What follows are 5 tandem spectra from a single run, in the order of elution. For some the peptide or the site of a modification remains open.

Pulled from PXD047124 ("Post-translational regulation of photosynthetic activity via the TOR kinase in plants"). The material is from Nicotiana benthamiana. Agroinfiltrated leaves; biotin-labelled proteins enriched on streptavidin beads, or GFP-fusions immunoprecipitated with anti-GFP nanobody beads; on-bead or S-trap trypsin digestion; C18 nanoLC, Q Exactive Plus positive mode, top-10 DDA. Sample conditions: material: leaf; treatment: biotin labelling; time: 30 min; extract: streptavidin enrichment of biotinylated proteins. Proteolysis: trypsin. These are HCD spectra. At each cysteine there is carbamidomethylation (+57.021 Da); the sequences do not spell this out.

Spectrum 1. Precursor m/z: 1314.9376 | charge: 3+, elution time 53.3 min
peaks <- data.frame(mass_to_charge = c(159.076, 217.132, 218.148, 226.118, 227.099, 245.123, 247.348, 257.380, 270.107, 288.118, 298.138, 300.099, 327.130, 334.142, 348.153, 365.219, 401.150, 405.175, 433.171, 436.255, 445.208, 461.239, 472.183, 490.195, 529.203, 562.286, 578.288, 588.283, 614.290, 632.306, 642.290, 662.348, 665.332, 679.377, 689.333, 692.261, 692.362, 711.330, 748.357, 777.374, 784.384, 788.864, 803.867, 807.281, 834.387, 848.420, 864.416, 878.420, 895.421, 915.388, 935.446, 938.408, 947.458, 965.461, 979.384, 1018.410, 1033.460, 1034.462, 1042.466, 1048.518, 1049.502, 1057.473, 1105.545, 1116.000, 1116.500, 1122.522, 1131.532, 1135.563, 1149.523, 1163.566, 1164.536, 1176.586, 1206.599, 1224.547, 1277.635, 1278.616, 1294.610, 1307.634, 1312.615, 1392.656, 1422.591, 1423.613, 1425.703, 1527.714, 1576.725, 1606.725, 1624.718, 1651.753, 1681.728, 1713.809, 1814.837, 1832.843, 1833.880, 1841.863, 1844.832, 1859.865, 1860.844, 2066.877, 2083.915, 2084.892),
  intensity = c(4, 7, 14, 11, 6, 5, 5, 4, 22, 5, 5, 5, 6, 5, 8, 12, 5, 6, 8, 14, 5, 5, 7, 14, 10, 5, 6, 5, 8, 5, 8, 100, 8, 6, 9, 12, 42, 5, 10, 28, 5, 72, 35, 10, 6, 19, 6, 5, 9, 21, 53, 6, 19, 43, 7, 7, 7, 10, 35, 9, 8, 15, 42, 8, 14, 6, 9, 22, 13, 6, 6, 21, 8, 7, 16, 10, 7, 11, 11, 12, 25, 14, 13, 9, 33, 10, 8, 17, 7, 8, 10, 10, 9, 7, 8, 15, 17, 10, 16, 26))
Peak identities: 159.076 -> int(SA), 218.148 -> y2, 227.099 -> int(PE), 270.107 -> int(PGD), 288.118 -> int(TGE), 298.138 -> int(PEA), 348.153 -> int(PSY), 365.219 -> y3, 433.171 -> int(PGDY), 436.255 -> y4, 445.208 -> int(PEAF), 461.239 -> int(PSYL), 562.286 -> int(PSYLT), 578.288 -> b5, 662.348 -> y6, 665.332 -> b6, 692.261 -> int(PGDYGW[+15.9949]), 777.374 -> y7, 788.864 -> y15-H2O++, 848.420 -> y8, 864.416 -> b8, 935.446 -> y9, 947.458 -> b9-H2O, 965.461 -> b9, 1033.460 -> y20-H2O++, 1042.466 -> y20++, 1048.518 -> y10, 1105.545 -> y11, 1116.000 -> y21++, 1116.500 -> y21++ 13C, 1131.532 -> b11-H2O, 1176.586 -> y12, 1277.635 -> y13, 1294.610 -> b12-H2O, 1312.615 -> b12, 1392.656 -> y14, 1425.703 -> b13, 1576.725 -> y15-H2O, 1651.753 -> y16, 1814.837 -> y17, 1841.863 -> b17-H2O, 1859.865 -> b17, 2066.877 -> y20-NH3, 2083.915 -> y20
Ranked matches:
1. YLGPFSAQTPSYLTGEFPGDYGW[+15.9949]DTAGLSADPEAFAK - medium, 70%
2. another sequence or form - very low, 30%

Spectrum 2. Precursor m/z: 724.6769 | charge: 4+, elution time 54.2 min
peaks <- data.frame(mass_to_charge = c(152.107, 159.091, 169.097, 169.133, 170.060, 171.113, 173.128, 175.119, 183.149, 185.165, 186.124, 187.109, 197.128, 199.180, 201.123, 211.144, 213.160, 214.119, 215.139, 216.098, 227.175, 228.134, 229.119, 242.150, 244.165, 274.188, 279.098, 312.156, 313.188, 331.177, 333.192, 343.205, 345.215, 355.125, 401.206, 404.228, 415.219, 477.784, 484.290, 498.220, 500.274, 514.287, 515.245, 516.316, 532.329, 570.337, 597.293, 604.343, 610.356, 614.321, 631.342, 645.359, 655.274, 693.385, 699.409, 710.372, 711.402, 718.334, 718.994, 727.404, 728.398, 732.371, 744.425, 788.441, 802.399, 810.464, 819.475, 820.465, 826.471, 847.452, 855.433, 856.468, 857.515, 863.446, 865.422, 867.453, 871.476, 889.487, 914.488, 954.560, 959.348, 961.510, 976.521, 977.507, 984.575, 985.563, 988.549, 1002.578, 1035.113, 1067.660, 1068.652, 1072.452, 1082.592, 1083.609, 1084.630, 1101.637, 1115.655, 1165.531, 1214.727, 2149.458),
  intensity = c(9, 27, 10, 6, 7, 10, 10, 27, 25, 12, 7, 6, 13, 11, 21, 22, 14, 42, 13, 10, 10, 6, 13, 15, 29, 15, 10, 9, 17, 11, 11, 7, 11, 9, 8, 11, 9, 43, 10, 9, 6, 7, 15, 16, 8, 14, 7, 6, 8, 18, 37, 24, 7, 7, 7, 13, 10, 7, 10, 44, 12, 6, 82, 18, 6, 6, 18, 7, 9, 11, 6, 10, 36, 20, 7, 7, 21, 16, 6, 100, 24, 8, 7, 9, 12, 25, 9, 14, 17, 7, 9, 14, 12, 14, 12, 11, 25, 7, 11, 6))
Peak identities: 186.124 -> a2, 214.119 -> b2, 242.150 -> int(AGI), 244.165 -> y2, 313.188 -> b3, 345.215 -> y3, 401.206 -> int(VSDV), 415.219 -> int(SDVI), 477.784 -> y9++, 498.220 -> b5-NH3, 515.245 -> b5, 597.293 -> b6-NH3, 610.356 -> int(PLLSQA), 614.321 -> b6, 631.342 -> y6, 699.409 -> a7, 710.372 -> b7-NH3, 727.404 -> b7, 744.425 -> y7, 826.471 -> b8, 857.515 -> y8, 954.560 -> y9, 1035.113 -> y21++, 1067.660 -> y10, 1084.630 -> y22++
Ranked matches:
1. VNVSDVIVPVVGGHAGITILPLLSQATPK via the M+1 peak - fairly high, 90%

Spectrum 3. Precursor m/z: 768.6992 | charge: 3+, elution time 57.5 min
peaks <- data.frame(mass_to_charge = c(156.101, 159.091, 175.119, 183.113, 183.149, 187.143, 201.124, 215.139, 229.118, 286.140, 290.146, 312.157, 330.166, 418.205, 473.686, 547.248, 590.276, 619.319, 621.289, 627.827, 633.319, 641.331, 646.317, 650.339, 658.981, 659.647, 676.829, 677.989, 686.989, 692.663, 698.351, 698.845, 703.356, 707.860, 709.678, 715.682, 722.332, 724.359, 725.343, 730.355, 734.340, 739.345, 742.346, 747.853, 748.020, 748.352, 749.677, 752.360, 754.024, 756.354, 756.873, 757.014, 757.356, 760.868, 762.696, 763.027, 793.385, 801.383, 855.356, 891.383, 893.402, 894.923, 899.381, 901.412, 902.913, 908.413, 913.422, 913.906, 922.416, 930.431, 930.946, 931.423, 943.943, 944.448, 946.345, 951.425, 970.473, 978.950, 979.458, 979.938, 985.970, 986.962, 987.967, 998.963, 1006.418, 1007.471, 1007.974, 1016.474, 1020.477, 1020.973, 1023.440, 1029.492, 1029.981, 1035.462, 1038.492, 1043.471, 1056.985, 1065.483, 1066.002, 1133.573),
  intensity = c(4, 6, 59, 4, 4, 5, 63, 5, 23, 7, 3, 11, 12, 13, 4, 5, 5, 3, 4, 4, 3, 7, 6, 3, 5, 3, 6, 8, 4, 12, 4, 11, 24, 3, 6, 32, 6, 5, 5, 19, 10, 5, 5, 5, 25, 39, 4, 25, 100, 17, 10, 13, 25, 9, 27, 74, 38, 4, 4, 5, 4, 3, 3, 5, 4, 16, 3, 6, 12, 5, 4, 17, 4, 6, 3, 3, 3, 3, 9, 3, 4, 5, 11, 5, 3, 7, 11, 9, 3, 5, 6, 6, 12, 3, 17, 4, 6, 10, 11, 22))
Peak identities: 175.119 -> y1, 187.143 -> int(IT-CO), 201.124 -> a2, 215.139 -> int(IT), 229.118 -> b2, 290.146 -> y2, 312.157 -> b3-H2O, 330.166 -> b3, 418.205 -> y3, 547.248 -> y4, 590.276 -> y9++, 641.331 -> b11++, 646.317 -> y5, 658.981 -> y16+++, 692.663 -> y17+++, 698.845 -> b12++, 703.356 -> y11++, 730.355 -> y18+++, 756.354 -> b13++, 762.696 -> p-H2O+++, 763.027 -> p-NH3+++, 793.385 -> y6, 891.383 -> y7-NH3, 899.381 -> b8, 902.913 -> y14++, 908.413 -> y7, 922.416 -> y15-H2O++, 931.423 -> y15++, 943.943 -> b16++, 944.448 -> b16++ 13C, 979.458 -> y16-NH3++, 987.967 -> y16++, 998.963 -> b17-H2O++, 1006.418 -> y8-NH3, 1007.974 -> b17++, 1023.440 -> y8, 1029.492 -> y17-H2O++, 1029.981 -> y17-NH3++, 1038.492 -> y17++, 1056.985 -> b18-NH3++, 1065.483 -> b18++
Ranked matches:
1. DITLGFVDLLRDDFVEQDR and a calcium ion in place of two protons (+37.947 Da), position not fixed by the fragments - fairly high, 90%

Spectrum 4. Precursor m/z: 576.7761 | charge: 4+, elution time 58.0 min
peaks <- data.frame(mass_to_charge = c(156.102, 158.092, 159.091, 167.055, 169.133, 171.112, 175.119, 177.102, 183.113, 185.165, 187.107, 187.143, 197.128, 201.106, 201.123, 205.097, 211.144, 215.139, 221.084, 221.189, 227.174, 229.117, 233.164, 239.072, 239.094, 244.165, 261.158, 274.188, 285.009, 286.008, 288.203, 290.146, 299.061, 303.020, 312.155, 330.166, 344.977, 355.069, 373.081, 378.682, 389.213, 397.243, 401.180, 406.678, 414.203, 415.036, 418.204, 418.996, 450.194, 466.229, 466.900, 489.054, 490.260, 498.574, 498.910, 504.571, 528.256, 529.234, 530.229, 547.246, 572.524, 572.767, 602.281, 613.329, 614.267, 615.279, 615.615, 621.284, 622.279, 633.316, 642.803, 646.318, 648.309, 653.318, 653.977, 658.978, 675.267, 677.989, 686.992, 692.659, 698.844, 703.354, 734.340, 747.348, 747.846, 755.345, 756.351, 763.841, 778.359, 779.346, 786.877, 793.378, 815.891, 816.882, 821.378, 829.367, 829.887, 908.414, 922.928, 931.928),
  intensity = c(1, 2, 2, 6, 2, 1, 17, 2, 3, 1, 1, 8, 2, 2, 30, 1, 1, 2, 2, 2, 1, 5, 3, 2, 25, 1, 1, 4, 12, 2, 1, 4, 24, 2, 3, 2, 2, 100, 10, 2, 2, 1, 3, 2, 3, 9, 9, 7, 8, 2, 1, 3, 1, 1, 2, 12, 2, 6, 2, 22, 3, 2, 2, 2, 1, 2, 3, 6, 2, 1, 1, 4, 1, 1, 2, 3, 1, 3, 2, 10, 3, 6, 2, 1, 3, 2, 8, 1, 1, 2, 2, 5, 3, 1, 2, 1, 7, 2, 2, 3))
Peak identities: 158.092 -> y1-NH3, 175.119 -> y1, 201.123 -> a2, 229.117 -> b2, 290.146 -> y2, 312.155 -> b3-H2O, 330.166 -> b3, 401.180 -> y3-NH3, 418.204 -> y3, 529.234 -> y4-H2O, 530.229 -> y4-NH3, 547.246 -> y4, 572.524 -> p-NH3++++, 602.281 -> y14+++, 621.284 -> y15+++, 646.318 -> y5, 658.978 -> y16+++, 692.659 -> y17+++, 698.844 -> b12++, 703.354 -> y11++, 747.348 -> b13-H2O++, 747.846 -> b13-NH3++, 756.351 -> b13++, 793.378 -> y6, 821.378 -> b14-NH3++, 829.367 -> y13++, 829.887 -> b14++, 908.414 -> y7
Ranked matches:
1. DITLGFVDLLRDDFVEQDR and a calcium ion in place of two protons (+37.947 Da), position not fixed by the fragments - fairly high, 90%

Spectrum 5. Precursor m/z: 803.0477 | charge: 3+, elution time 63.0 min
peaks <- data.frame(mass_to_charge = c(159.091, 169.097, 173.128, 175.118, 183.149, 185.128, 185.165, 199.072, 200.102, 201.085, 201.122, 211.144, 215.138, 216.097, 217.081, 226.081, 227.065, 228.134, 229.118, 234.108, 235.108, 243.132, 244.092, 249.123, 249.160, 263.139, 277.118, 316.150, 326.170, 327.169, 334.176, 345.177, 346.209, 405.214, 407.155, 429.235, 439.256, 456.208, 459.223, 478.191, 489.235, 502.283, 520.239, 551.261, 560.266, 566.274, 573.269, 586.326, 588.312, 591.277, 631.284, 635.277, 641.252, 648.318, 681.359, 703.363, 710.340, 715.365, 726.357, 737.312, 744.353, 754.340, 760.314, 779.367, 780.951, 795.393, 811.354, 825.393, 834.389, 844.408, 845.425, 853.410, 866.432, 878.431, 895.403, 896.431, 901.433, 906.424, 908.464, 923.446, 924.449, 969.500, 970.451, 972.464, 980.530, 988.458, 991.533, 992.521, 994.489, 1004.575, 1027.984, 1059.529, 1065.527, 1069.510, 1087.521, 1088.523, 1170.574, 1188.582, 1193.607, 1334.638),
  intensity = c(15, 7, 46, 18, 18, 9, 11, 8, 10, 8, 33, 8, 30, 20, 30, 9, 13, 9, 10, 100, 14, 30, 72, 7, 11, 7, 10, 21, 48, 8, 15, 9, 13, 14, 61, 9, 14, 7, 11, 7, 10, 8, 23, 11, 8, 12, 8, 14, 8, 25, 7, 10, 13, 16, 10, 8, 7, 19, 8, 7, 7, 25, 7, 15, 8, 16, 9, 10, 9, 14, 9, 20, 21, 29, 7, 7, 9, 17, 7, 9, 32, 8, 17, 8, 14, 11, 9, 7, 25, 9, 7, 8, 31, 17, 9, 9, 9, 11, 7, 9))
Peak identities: 216.097 -> a2, 217.081 -> y2-NH3, 226.081 -> b2-H2O, 227.065 -> b2-NH3, 234.108 -> y2, 244.092 -> b2, 316.150 -> y3-NH3, 326.170 -> int(PLD), 334.176 -> int(AYV), 345.177 -> int(GSVT), 405.214 -> int(QYI), 407.155 -> b3, 439.256 -> int(PLDL), 459.223 -> y5-H2O, 489.235 -> int(YPLD), 520.239 -> b4, 573.269 -> b5-H2O, 586.326 -> int(PLDLF), 591.277 -> b5, 715.365 -> int(PLDLFE), 737.312 -> b6-NH3, 754.340 -> b6, 853.410 -> b7, 924.449 -> b8
Ranked matches:
1. DQYIAYVAYPLDLFEEGSVTN - fairly high, 90%
Mass error: -2.3 ppm